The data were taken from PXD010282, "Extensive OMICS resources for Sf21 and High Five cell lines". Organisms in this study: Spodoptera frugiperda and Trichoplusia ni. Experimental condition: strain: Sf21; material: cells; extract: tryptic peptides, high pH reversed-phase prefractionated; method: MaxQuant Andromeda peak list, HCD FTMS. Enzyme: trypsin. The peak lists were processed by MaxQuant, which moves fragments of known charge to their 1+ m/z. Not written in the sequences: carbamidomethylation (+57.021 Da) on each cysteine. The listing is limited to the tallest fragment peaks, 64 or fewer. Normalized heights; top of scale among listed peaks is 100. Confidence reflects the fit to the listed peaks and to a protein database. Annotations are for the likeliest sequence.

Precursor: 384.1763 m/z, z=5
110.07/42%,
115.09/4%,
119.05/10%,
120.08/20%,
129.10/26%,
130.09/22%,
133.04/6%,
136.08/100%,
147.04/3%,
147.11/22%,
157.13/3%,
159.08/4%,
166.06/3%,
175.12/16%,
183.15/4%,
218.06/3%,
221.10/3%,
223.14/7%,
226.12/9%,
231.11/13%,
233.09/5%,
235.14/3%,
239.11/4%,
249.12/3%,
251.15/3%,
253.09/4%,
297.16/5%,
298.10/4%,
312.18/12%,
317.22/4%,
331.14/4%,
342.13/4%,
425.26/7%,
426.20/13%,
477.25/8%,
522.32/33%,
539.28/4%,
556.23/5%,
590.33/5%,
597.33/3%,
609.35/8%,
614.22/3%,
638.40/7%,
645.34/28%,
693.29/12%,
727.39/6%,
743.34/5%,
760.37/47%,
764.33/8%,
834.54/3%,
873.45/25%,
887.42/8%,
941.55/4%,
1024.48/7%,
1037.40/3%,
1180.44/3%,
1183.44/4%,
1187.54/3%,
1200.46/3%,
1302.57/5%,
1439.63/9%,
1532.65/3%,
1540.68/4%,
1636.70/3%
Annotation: 110.07 [imm. H]; 129.10 [y1-H2O]; 130.09 [y1-NH3]; 133.04 [imm. C(cam)]; 136.08 [imm. Y]; 147.11 [y1]; 235.14 [a2]; 317.22 [y3]; 331.14 [int(LCG)]; 477.25 [y4]; 590.33 [y5]; 727.39 [y6]; 887.42 [y7]; 1024.48 [y8]; 1187.54 [y9]; 1302.57 [y10]; 1439.63 [y11]; 1540.68 [y12]; 1636.70 [y13-H2O]
Best match: VYNTHDYHCHLCGIK
Probability correct: 99%
Mods: only the fixed ones; Molecular formula: C83H121N25O24S2; Monoisotopic mass: 1915.8458 Da; Mass error: -0.3 ppm; Explained intensity: 44%; Measured neutral mass: 1915.845 Da